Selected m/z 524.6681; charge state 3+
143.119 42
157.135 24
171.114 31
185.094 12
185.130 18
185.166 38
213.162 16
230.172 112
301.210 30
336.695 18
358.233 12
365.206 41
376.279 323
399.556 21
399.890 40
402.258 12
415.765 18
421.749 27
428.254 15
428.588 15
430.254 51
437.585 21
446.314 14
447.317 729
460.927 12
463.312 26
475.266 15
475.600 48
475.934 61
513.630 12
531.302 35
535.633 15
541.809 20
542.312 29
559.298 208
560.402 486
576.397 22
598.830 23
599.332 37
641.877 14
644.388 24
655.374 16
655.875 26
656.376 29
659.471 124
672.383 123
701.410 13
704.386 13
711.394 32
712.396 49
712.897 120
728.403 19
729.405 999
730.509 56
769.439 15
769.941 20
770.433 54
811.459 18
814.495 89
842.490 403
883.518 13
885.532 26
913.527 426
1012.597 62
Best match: [+229.1629]-AEELGLAVLAK[+229.1629], high
Formula: C66[13C]8H128N14[15N]2O20
Theoretical neutral mass: 1570.9700 Da
Explained intensity: 82%
Organism: Desulfitobacterium hafniense
Observed mass: 1570.982 Da
Order taken from the database: none
Identified fragments: 376.279 [y1], 447.317 [y2], 560.402 [y3], 659.471 [y4], 730.509 [y5], 301.210 [b1], 430.254 [b2], 559.298 [b3], 672.383 [b4], 729.405 [b5], 842.490 [b6], 913.527 [b7], 1012.597 [b8], 711.394 [b5-H2O], 402.258 [a2], 531.302 [a3], 644.388 [a4], 701.410 [a5], 814.495 [a6], 885.532 [a7], 143.119 [int(LG-CO)], 157.135 [int(LA-CO)], 171.114 [int(LG)], 185.130 [int(LA)], 185.166 [int(VL-CO)], 213.162 [int(VL)], 230.172 [tag ion]

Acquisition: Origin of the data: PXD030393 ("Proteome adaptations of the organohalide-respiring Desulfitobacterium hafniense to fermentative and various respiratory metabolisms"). The sample was prepared from Desulfitobacterium hafniense DCB-2. The sample: strain: DCB-2; material: cells; extract: OFF-Gel peptide fraction; fraction: 02. Peptides were produced with trypsin as the protease. Instrument: Orbitrap Fusion Lumos; fragmentation: HCD.